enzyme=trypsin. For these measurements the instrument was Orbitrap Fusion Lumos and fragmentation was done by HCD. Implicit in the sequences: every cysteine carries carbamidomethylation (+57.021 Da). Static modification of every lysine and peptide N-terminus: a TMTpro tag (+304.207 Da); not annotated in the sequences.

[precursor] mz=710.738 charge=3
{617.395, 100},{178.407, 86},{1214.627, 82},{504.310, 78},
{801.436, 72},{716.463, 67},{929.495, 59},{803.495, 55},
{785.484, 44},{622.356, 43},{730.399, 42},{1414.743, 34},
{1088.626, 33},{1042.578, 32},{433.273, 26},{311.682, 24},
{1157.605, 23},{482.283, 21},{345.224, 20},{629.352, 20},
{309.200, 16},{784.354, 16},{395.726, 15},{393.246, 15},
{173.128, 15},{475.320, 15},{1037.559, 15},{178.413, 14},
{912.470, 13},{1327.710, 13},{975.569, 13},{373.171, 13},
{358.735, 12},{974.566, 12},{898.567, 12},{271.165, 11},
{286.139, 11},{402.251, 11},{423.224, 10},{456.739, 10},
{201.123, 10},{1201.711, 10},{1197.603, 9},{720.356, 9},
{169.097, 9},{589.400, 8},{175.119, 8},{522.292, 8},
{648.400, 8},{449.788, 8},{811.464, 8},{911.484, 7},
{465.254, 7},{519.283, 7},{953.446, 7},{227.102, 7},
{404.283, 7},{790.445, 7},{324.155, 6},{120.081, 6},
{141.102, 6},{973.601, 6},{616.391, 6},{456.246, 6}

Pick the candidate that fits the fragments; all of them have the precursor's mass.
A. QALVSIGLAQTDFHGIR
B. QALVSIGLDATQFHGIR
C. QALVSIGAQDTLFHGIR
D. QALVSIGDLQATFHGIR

The answer is D.

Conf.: 0.99
Identified fragments:
mz,ion
120.081,F immonium
173.128,int SI-CO
175.119,y1
201.123,int SI
286.139,int IGD
345.224,y3
373.171,int SIGD
433.273,b1
456.246,y8-H2O²⁺
456.739,y8-NH3²⁺
465.254,y8²⁺
482.283,y4
504.310,b2
589.400,a3
617.395,b3
629.352,y5
716.463,b4
730.399,y6
785.484,b5-H2O
801.436,y7
803.495,b5
898.567,b6-H2O
911.484,y8-H2O
912.470,y8-NH3
929.495,y8
973.601,b7
1042.578,y9
1088.626,b8
1157.605,y10
1197.603,y11-NH3
1201.711,b9
1214.627,y11
1327.710,y12
1414.743,y13